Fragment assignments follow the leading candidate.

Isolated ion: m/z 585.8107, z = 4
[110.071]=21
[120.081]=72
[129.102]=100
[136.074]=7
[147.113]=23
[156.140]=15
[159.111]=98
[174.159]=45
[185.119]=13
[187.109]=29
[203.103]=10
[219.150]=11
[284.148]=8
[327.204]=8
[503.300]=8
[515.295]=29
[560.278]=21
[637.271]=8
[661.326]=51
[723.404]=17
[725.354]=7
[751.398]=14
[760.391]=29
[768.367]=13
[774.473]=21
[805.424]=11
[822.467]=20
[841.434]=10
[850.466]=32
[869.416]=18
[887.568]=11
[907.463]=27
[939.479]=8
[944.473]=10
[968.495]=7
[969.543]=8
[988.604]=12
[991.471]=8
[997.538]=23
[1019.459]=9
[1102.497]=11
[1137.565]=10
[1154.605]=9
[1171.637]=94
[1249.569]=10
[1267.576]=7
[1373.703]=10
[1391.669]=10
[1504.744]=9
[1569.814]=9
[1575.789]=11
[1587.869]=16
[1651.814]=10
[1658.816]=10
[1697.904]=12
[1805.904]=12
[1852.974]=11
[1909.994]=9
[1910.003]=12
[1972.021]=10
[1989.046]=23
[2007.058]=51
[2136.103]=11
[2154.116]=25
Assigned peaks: 147.113 y1 +K; 774.473 y8; 887.568 y9 +I; 988.604 y10 +T; 1587.869 y16; 1852.974 y18 +HQ; 1910.003 y19 +G; 2007.058 y20 +P; 2154.116 y21 +F; 187.109 b2 +SV; 129.102 y1-H2O; 1697.904 y17-H2O; 1989.046 y20-H2O; 2136.103 y21-H2O; 159.111 a2; 110.071 imm. H; 120.081 imm. F
Proposed peptide: SVFPGHQGGPHNHTISALATALK
ID confidence: probable
Lower-ranked matches: none found
Mods: none; Matched intensity: 42%; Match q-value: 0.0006; Cleavage: one end was not made by the enzyme; Residues whose order the peaks leave open: S1-V2, H6-Q7, G8-H13, S16-L22

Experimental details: Digestion protease: trypsin.